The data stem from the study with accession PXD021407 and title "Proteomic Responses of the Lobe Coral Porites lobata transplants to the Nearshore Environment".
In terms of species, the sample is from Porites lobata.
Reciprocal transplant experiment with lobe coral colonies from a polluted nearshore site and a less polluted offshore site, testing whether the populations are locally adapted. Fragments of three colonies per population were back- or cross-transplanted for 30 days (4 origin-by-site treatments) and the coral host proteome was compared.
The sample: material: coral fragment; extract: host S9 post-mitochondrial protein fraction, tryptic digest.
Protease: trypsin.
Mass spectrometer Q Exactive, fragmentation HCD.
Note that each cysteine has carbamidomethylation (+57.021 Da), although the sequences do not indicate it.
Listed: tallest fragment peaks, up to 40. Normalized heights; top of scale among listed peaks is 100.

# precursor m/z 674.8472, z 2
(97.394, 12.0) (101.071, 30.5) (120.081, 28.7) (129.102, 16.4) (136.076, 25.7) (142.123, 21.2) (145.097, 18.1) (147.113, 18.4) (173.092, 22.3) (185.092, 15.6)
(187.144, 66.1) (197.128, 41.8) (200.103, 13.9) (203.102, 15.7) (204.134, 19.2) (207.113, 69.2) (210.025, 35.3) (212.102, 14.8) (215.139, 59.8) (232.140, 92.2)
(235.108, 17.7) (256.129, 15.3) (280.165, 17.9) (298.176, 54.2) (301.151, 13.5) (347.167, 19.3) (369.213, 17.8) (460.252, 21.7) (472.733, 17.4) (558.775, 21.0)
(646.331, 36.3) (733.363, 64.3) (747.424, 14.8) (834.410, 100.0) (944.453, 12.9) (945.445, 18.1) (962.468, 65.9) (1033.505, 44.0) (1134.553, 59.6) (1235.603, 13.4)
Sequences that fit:
- ITTAQTSWLDGR [secure, 99%]
Elemental formula: C58H93N17O20
Mass error: +1.2 ppm
Explained intensity: 75%
Bond coverage: 10 of 11
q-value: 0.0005
Species: Porites lobata
Peptide ends: one end was not made by the enzyme
Peak identities:
(97.394, 12.0)[unknown] (101.071, 30.5)[Q immonium] (120.081, 28.7)[unknown] (129.102, 16.4)[unknown] (136.076, 25.7)[unknown] (142.123, 21.2)[unknown] (145.097, 18.1)[internal TA-CO] (147.113, 18.4)[unknown] (173.092, 22.3)[internal TA] (185.092, 15.6)[internal TT-H2O]
(187.144, 66.1)[a2] (197.128, 41.8)[b2-H2O] (200.103, 13.9)[internal AQ] (203.102, 15.7)[internal TT] (204.134, 19.2)[unknown] (207.113, 69.2)[unknown] (210.025, 35.3)[unknown] (212.102, 14.8)[unknown] (215.139, 59.8)[b2] (232.140, 92.2)[y2]
(235.108, 17.7)[unknown] (256.129, 15.3)[unknown] (280.165, 17.9)[unknown] (298.176, 54.2)[b3-H2O] (301.151, 13.5)[internal TAQ] (347.167, 19.3)[y3] (369.213, 17.8)[b4-H2O] (460.252, 21.7)[y4] (472.733, 17.4)[y8-H2O++] (558.775, 21.0)[y10-H2O++]
(646.331, 36.3)[y5] (733.363, 64.3)[y6] (747.424, 14.8)[unknown] (834.410, 100.0)[y7] (944.453, 12.9)[y8-H2O] (945.445, 18.1)[y8-NH3] (962.468, 65.9)[y8] (1033.505, 44.0)[y9] (1134.553, 59.6)[y10] (1235.603, 13.4)[y11]